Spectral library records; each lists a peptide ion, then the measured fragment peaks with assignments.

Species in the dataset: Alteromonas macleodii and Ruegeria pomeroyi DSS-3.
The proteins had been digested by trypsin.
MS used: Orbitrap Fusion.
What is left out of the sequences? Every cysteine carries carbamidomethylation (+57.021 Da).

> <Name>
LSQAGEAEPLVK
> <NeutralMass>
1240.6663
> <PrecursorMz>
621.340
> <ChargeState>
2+
peak_mz|Rel. Int.|Annotation
456.32|1.000|y4
842.46|0.709|y8
913.50|0.534|y9
656.39|0.331|y6
216.10|0.306|internal SQ
512.28|0.293|y10-H2O²⁺
311.17|0.243|b3-H2O
246.18|0.222|y2
211.14|0.200|internal PL
173.13|0.179|a2
175.12|0.157|
310.21|0.155|internal PLV
258.11|0.149|internal AGE
329.18|0.146|b3
187.07|0.140|internal GE
201.12|0.134|b2
1024.53|0.120|y10-NH3
287.13|0.120|internal SQA
183.15|0.112|internal PL-CO
200.10|0.097|internal QA
585.36|0.092|y5
785.44|0.090|y7
696.36|0.089|
767.40|0.084|
201.09|0.079|internal EA
613.30|0.077|
155.08|0.076|
369.14|0.076|
612.80|0.073|
567.35|0.073|y5-H2O
400.22|0.071|b4
172.11|0.070|internal QA-CO
155.12|0.062|
557.29|0.062|
668.32|0.060|
1183.58|0.060|
940.46|0.057|
939.45|0.056|
947.46|0.056|
183.08|0.056|internal EA-H2O
183.11|0.055|b2-H2O
545.27|0.054|
1041.55|0.053|y10
198.09|0.053|internal SQ-H2O
1128.59|0.053|y11
181.06|0.051|
185.17|0.050|
269.12|0.047|internal SQA-H2O
297.12|0.045|
218.15|0.033|
200.14|0.032|
298.14|0.031|internal AEP
154.10|0.031|
731.38|0.031|
226.08|0.030|
228.17|0.030|y2-H2O
440.18|0.030|
215.14|0.028|
187.14|0.028|
199.07|0.028|
315.13|0.028|
359.26|0.027|y3
202.08|0.027|
641.33|0.027|
Est. probability: 99%

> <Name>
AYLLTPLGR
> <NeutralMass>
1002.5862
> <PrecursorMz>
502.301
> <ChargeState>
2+
peak_mz|Rel. Int.|Annotation
207.11|1.000|a2
235.11|0.840|b2
656.41|0.750|y6
543.32|0.654|y5
442.28|0.583|y4
769.49|0.578|y7
175.12|0.313|y1
348.19|0.229|b3
742.48|0.212|
499.30|0.182|
260.11|0.169|
545.30|0.153|
199.18|0.147|internal LL-CO
748.36|0.139|
425.25|0.134|y4-NH3
643.41|0.133|
227.18|0.113|internal LL
658.39|0.102|
245.08|0.099|
638.40|0.090|y6-H2O
530.33|0.086|
187.14|0.086|internal LT-CO
474.27|0.083|
183.15|0.078|internal PL-CO
158.09|0.075|y1-NH3
651.31|0.073|
461.24|0.066|
249.16|0.066|internal YL-CO
159.09|0.064|
187.09|0.062|
215.14|0.062|internal LT
277.15|0.056|internal YL
243.08|0.056|
211.14|0.052|internal PL
382.25|0.051|
232.14|0.051|y2
303.17|0.050|
612.38|0.047|
390.21|0.046|
268.17|0.045|internal PLG
504.24|0.045|
221.64|0.043|y4²⁺
374.68|0.042|
227.07|0.041|
417.25|0.041|
590.29|0.040|
853.52|0.040|
345.22|0.039|y3
751.48|0.038|y7-H2O
217.13|0.038|
359.17|0.036|
246.16|0.036|
230.13|0.036|
173.09|0.035|
215.11|0.034|y2-NH3
725.46|0.034|
870.54|0.034|
376.24|0.033|y7-H2O²⁺
526.30|0.033|y5-NH3
213.16|0.032|
285.19|0.032|
289.16|0.032|
157.13|0.032|
185.16|0.031|
Est. probability: 99%

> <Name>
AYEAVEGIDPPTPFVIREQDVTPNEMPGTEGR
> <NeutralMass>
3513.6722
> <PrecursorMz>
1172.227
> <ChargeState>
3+
peak_mz|Rel. Int.|Annotation
1284.14|1.000|y23²⁺
364.15|0.151|b3
435.19|0.141|b4
207.11|0.121|a2
235.11|0.121|b2
1262.62|0.098|
1275.62|0.097|y23-NH3²⁺
1276.10|0.078|
616.30|0.078|y6
1427.18|0.077|
534.26|0.072|b5
1491.72|0.068|
1280.66|0.068|
1286.09|0.067|
1087.47|0.065|y10
1287.59|0.064|y12
1341.63|0.059|y24²⁺
1427.72|0.057|
1263.11|0.056|
232.14|0.055|y2
1262.13|0.050|
1235.60|0.050|y22²⁺
747.34|0.050|y7
1281.65|0.045|
720.32|0.045|b7
1136.56|0.045|y20²⁺
1342.15|0.045|
506.26|0.041|a5
293.11|0.039|internal YE
564.23|0.038|
663.30|0.038|b6
1088.49|0.037|
300.15|0.036|internal EAV
418.20|0.034|
175.12|0.033|y1
201.09|0.032|internal EA
282.15|0.032|internal EAV-H2O
1343.12|0.028|
857.10|0.020|
1188.52|0.019|y11
1451.73|0.018|
1491.21|0.018|y27²⁺
415.18|0.017|internal EGID
1426.69|0.017|y26²⁺
171.11|0.017|internal AV
1822.89|0.017|
371.19|0.017|
833.39|0.016|b8
1187.56|0.016|
1482.21|0.015|y27-H2O²⁺
1450.72|0.015|
489.23|0.014|
1275.12|0.014|y23-H2O²⁺
1219.29|0.014|
463.22|0.013|internal YEAV
621.25|0.012|
908.91|0.012|
229.12|0.012|internal VE
514.25|0.011|
Est. probability: 99%

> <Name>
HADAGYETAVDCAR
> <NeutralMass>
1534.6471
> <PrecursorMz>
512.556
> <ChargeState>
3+
peak_mz|Rel. Int.|Annotation
521.21|1.000|y4
620.28|1.000|y5
452.19|0.804|b5
406.19|0.800|y3
615.25|0.715|b6
691.32|0.518|y6
792.37|0.411|y7
744.29|0.355|b7
175.12|0.302|y1
209.10|0.297|b2
587.26|0.260|a6
827.33|0.233|b8-H2O
854.42|0.202|
435.69|0.188|
213.09|0.164|
306.12|0.162|b3-H2O
324.13|0.160|b3
171.11|0.155|internal AV
414.17|0.153|b8-H2O²⁺
246.16|0.121|y2
195.08|0.119|
173.09|0.114|internal TA
395.17|0.114|b4
158.09|0.106|y1-NH3
436.18|0.103|
181.11|0.100|a2
741.33|0.094|
845.34|0.093|b8
389.16|0.089|y3-NH3
504.19|0.079|y4-NH3
167.08|0.076|
523.21|0.071|
424.19|0.068|a5
229.13|0.067|y2-NH3
903.40|0.064|y8-H2O
434.18|0.062|b5-H2O
256.09|0.062|
916.38|0.062|b9
276.06|0.060|internal DC
585.81|0.054|
628.25|0.053|
408.19|0.052|
921.41|0.049|y8
427.72|0.049|
717.30|0.048|
232.08|0.048|internal CA
544.22|0.046|
716.30|0.045|a7
238.12|0.045|
726.32|0.044|
310.65|0.044|y5²⁺
474.25|0.043|
597.24|0.043|b6-H2O
376.15|0.041|
898.37|0.040|b9-H2O
308.13|0.040|b6²⁺
208.12|0.039|
381.15|0.039|
185.09|0.039|
400.17|0.038|
204.08|0.036|internal CA-CO
603.27|0.035|
215.10|0.035|internal VD
187.11|0.035|internal VD-CO
Est. probability: 99%

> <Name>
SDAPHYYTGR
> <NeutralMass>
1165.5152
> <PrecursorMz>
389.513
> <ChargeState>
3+
peak_mz|Rel. Int.|Annotation
659.31|1.000|y5
398.69|0.616|y6²⁺
496.25|0.515|y4
157.06|0.465|
235.12|0.461|internal PH
796.37|0.344|y6
203.07|0.268|b2
447.22|0.256|y7²⁺
175.07|0.251|a2
273.13|0.163|internal HY-CO
333.19|0.160|y3
301.13|0.154|internal HY
166.06|0.152|
207.12|0.136|internal PH-CO
175.12|0.122|y1
403.68|0.110|
159.08|0.090|internal TG
288.15|0.083|
158.09|0.081|y1-NH3
316.16|0.072|y3-NH3
893.42|0.070|y7
299.14|0.059|
306.16|0.059|internal APH
232.14|0.055|y2
215.11|0.044|y2-NH3
162.10|0.042|
431.23|0.037|
446.18|0.035|
540.25|0.034|y9²⁺
438.21|0.034|y7-H2O²⁺
642.29|0.034|y5-NH3
531.24|0.033|y9-H2O²⁺
169.10|0.033|internal AP
793.33|0.033|
482.74|0.032|y8²⁺
398.18|0.032|internal PHY
327.13|0.031|b6-H2O²⁺
421.18|0.031|internal DAPH
479.22|0.029|y4-NH3
238.12|0.028|
403.17|0.025|
539.32|0.024|
627.36|0.023|
266.11|0.021|
187.07|0.021|internal DA
393.19|0.021|
332.19|0.021|
779.35|0.020|y6-NH3
375.18|0.019|
534.27|0.019|
228.12|0.018|
452.22|0.018|
313.22|0.018|
465.22|0.017|
641.30|0.017|y5-H2O
279.11|0.017|
473.73|0.017|y8-H2O²⁺
172.11|0.017|
274.10|0.017|b3
615.29|0.017|
265.12|0.016|internal YT
557.26|0.016|
464.19|0.016|internal HYY
428.18|0.015|internal YYT
Est. probability: 99%

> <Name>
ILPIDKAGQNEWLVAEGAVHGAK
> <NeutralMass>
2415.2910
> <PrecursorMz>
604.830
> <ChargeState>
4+
peak_mz|Rel. Int.|Annotation
199.18|1.000|a2
839.44|0.917|y9
496.78|0.749|
159.09|0.622|immonium W
639.36|0.565|y7
938.50|0.554|y10
215.14|0.447|
768.40|0.433|y8
412.23|0.433|y4
992.55|0.431|
183.15|0.417|
583.40|0.395|
496.28|0.383|
570.28|0.356|
824.46|0.355|
227.17|0.346|b2
187.14|0.331|
953.47|0.278|
556.28|0.264|
175.12|0.261|
477.24|0.260|
823.46|0.258|
169.10|0.248|
895.50|0.229|
201.12|0.226|y2-NH3
275.17|0.221|y3
810.52|0.216|
1051.59|0.208|y11
991.54|0.204|
626.82|0.202|
211.14|0.198|
682.46|0.188|
326.17|0.179|internal PID
511.30|0.175|y5
980.63|0.157|
171.11|0.155|
561.76|0.154|
243.13|0.146|
736.86|0.144|
851.43|0.143|
618.31|0.142|
185.16|0.132|
894.50|0.132|
244.09|0.131|
157.13|0.124|
1139.55|0.124|
686.42|0.122|
272.17|0.122|
612.82|0.117|
582.33|0.116|y6
1058.50|0.109|
964.51|0.108|
664.34|0.108|
750.39|0.108|y8-H2O
565.27|0.106|
737.41|0.105|
487.77|0.102|
201.09|0.102|
420.22|0.102|y9²⁺
502.30|0.100|
375.70|0.099|y8-H2O²⁺
698.36|0.099|y20³⁺
468.73|0.098|
548.28|0.098|
Est. probability: 99%